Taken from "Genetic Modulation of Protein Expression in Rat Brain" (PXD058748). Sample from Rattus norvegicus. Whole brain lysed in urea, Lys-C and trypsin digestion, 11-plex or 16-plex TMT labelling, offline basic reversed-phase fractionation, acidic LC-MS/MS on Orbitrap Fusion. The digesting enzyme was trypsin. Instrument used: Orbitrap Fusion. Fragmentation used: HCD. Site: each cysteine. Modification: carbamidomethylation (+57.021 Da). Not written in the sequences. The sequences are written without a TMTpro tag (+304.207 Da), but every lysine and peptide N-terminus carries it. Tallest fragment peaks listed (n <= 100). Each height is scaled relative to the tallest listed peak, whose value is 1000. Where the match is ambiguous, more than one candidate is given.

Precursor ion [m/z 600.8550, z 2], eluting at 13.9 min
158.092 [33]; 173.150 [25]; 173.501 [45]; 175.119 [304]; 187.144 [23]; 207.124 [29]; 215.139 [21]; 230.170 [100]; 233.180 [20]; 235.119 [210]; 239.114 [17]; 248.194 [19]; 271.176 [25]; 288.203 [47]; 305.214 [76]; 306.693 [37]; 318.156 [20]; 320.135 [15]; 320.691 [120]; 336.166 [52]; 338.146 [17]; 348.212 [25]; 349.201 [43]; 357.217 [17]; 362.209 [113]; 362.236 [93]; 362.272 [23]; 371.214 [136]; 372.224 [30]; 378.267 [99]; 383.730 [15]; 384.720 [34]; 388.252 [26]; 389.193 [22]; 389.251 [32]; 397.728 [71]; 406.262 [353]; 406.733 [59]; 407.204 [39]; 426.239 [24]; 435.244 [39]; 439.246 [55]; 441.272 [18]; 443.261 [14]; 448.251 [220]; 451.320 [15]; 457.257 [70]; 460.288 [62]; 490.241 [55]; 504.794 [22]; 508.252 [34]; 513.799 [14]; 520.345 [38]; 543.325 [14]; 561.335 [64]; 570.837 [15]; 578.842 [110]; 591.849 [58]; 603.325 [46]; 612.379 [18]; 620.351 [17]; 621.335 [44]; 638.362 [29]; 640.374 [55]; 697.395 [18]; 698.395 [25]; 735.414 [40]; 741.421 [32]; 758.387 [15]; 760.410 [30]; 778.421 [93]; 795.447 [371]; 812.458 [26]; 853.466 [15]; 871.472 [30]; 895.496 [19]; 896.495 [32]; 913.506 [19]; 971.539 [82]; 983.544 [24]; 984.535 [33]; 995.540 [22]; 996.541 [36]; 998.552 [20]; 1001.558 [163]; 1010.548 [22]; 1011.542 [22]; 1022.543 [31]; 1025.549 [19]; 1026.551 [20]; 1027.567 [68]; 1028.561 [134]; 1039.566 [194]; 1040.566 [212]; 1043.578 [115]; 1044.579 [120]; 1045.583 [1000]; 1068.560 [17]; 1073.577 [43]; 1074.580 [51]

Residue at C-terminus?
R (arginine).

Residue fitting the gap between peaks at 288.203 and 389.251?
Difference 101.048, in line with threonine (T) (residue mass 101.048).

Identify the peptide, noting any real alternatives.
TPHTATLR [99%]

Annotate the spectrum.
158.09: y1-NH3, 175.12: y1, 271.18: y2-NH3, 288.20: y2, 305.21: intact tag, 318.16: PHT-H2O internal, 336.17: PHT internal, 362.21: b4-H2O++, 371.21: b4++, 372.22: y3-NH3, 378.27: a1, 389.25: y3, 397.73: b5-H2O++, 406.26: b1, 406.73: b5++, 407.20: PHTA internal, 443.26: y4-NH3, 448.25: b6-H2O++, 457.26: b6++, 460.29: y4, 504.79: b7-H2O++, 508.25: PHTAT internal, 513.80: b7++, 543.33: y5-H2O, 561.34: y5, 591.85: prec-H2O++, 612.38: a3, 621.34: PHTATL internal, 640.37: b3, 698.40: y6, 741.42: b4, 778.42: y7-NH3, 795.45: y7, 812.46: b5, 895.50: b6-H2O, 913.51: b6

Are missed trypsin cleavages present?
None present.

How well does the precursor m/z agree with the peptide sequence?
Theory gives m/z 600.8546; the error is then +0.6 ppm.

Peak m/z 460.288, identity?
The identity of the m/z 460.288 peak is y4: the last 4 residues (ATLR), charge 1+.